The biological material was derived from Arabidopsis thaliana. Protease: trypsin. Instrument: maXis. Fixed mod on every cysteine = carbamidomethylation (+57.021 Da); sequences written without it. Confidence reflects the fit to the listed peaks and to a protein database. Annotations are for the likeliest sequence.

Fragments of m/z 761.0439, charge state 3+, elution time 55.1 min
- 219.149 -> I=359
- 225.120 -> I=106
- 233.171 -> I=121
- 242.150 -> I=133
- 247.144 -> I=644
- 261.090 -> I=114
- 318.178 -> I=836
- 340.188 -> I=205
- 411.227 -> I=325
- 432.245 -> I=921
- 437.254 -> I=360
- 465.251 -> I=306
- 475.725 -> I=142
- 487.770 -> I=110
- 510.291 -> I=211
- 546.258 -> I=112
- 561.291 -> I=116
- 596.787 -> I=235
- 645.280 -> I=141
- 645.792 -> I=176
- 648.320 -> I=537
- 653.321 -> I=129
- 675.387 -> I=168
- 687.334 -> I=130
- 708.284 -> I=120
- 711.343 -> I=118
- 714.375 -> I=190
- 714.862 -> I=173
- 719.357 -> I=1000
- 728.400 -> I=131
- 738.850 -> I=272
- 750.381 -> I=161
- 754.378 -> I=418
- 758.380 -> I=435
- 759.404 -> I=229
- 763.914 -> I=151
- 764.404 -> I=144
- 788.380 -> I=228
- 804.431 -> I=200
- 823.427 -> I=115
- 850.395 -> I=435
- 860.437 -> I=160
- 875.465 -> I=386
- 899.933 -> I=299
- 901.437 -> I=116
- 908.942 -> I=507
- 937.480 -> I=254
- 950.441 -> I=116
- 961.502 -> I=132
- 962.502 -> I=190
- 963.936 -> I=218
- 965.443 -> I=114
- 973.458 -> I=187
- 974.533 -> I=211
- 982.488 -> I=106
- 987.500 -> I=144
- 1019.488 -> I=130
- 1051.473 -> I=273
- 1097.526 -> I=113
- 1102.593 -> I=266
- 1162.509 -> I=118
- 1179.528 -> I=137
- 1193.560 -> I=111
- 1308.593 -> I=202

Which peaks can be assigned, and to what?
219.149 is a2; 247.144 is b2; 318.178 is b3; 340.188 is int(PIE); 411.227 is int(PIEA); 432.245 is y4; 437.254 is a4; 465.251 is b4; 510.291 is int(PIEAV); 561.291 is y5; 645.792 is y12-NH3++; 648.320 is y6; 675.387 is b6; 719.357 is y7; 804.431 is b7; 850.395 is y8; 875.465 is b8; 899.933 is y17-H2O++; 908.942 is y17++; 974.533 is b9; 1051.473 is y10; 1102.593 is b10; 1162.509 is y11-NH3; 1179.528 is y11

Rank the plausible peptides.
FVAFPIEAVQQSNMASEPTSK (prob. 99%)

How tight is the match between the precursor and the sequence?
Calculated m/z: 761.0438; error: +0.1 ppm.